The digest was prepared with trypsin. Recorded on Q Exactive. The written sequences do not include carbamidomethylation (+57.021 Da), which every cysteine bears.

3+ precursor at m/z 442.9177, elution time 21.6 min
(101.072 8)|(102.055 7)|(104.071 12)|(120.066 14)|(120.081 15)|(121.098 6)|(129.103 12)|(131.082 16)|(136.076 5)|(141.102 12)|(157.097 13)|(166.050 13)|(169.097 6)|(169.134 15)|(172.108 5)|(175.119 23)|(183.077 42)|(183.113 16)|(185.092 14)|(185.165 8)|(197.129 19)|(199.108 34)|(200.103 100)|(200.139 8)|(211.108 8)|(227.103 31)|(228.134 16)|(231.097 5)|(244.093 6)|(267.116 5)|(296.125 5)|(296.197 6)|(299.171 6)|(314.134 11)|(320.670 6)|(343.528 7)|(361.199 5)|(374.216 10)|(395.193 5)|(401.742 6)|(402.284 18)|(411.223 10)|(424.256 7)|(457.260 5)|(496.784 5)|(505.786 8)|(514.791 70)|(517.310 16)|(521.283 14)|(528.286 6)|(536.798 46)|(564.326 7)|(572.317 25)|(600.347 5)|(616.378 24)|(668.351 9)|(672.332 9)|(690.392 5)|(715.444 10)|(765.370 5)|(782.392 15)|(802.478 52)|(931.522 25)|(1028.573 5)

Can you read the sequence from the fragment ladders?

The precursor's neutral mass is 1325.731 Da, given m/z 442.9177 and charge 3+.

y series from the C-terminal end, starting value H2O + H+ (19.018):
y1 175.119: +156.101 = R
y3 402.284: +227.165 = a gap that could be K + V
y4 517.310: +115.026 = D
y5 616.378: +99.068 = V
y6 715.444: +99.066 = V
y7 802.478: +87.034 = S
y8 931.522: +129.044 = E
y9 1028.573: +97.051 = P
End of the y ladder to MH+: 298.17 = a gap, not read here

Series: b; read from: N-terminus; start: a proton (1.007):
b2 200.103: +199.096 = a gap that could be A + Q
b3 299.171: +99.068 = V

Together the steps give [199.096 Da]VPESVVD[227.165 Da]R, with each open stretch written as its mass.

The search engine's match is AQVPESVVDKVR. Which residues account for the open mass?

Gap 199.096 -> AQ (199.096)
Gap 227.165 -> KV (227.163)
Calculated mass 1325.730 Da; observed 1325.731 Da.

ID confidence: 99%
Ion assignments: 200.103 (b2), 514.791 (y9²⁺), 802.478 (y7), 183.077 (b2-NH3), 199.108 (int. PE-CO), 227.103 (int. PE), 931.522 (y8), 616.378 (y5), 175.119 (y1), 197.129 (int. VP), 402.284 (y3), 517.310 (y4), 228.134 (int. QV), 169.134 (int. VP-CO), 314.134 (int. PES), 715.444 (y6), 200.139 (int. QV-CO), 505.786 (y9-H2O²⁺), 101.072 (imm(Q)), 564.326 (y10²⁺), 343.528 (y9³⁺), 102.055 (imm(E)), 299.171 (b3), 401.742 (y7²⁺), 1028.573 (y9), 296.125 (int. PES-H2O), 457.260 (y8-H2O²⁺), 172.108 (a2)